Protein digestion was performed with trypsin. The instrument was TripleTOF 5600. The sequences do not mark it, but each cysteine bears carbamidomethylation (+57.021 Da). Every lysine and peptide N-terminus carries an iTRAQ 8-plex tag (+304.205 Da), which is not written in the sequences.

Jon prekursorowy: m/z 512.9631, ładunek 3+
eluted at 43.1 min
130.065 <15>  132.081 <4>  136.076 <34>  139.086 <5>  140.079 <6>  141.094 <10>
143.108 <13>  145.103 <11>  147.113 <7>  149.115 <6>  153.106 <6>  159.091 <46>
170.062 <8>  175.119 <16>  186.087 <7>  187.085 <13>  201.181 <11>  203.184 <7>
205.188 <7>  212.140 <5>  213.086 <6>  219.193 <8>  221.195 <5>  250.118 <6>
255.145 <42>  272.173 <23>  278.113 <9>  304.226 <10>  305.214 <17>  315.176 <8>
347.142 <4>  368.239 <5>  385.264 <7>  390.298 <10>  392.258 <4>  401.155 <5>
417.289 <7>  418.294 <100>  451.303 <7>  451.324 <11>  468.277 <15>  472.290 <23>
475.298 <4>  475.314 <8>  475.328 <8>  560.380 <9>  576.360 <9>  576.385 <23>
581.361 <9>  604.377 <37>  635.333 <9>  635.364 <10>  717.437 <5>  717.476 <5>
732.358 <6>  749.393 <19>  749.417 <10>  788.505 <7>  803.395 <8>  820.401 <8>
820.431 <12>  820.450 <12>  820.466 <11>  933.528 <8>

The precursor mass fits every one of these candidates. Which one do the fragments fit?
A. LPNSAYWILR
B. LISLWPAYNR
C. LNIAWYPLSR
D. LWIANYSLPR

Option D: LWIANYSLPR. Per candidate, the matched b and y ions number 2 for A, 2 for B, 3 for C and 9 for D.

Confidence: very high
Peak identities:
ion	m/z
y1 +R	175.119
y2 +P	272.173
y4 +SL	472.290
y6 +NY	749.393
y7 +A	820.431
y8 +I	933.528
b1 +L	418.294
b2 +W	604.377
b4 +IA	788.505
y2-NH3	255.145
y6-NH3	732.358
y7-NH3	803.395
a1	390.298
a2	576.385
int. AN	186.087
int. NY-CO	250.118
int. NY	278.113
imm. Y	136.076
imm. W	159.091
tag ion	305.214